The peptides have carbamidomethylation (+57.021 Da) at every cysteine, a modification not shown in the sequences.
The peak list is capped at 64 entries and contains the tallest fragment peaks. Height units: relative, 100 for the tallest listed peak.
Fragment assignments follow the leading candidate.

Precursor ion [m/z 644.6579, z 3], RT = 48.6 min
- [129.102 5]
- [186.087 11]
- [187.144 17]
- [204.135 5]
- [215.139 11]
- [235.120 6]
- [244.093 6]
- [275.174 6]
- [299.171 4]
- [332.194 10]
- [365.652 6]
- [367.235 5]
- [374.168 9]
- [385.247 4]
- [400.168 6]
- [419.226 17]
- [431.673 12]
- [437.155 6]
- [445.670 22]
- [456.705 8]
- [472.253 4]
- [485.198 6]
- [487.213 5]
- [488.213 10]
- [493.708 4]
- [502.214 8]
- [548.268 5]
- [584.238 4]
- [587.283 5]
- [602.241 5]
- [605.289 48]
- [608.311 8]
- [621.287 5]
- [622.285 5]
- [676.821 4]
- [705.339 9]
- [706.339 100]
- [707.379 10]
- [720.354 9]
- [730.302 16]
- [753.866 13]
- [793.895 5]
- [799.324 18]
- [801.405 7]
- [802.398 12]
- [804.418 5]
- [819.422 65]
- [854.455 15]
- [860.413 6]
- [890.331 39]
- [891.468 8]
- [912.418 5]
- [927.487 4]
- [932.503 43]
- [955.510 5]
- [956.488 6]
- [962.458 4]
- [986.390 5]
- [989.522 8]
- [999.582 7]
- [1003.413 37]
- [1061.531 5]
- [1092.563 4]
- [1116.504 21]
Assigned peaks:
| m/z | ion |
|---|---|
| 608.311 | y5 |
| 707.379 | y6 |
| 854.455 | y7 |
| 955.510 | y8 |
| 1092.563 | y9 |
| 753.866 | y12^2+ |
| 802.398 | y13^2+ |
| 215.139 | b2 |
| 676.821 | y11-NH3^2+ |
| 187.144 | a2 |
Ranked matches:
- TLNPHYNHTFVYNGVR - 90%
Mass error: +4.2 ppm; Matched intensity: 13%; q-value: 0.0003; From protein: Synaptotagmin-like protein 4 (SYTL4, Q96C24); Location: 573-588; Stretches of unproven order: T1-L2, H5-N7, Y12-R16

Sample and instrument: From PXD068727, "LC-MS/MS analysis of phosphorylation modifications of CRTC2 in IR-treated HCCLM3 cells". Sampled organism(s): Homo sapiens. The sample was digested using trypsin. Instrument: Orbitrap Eclipse (fragmentation by HCD).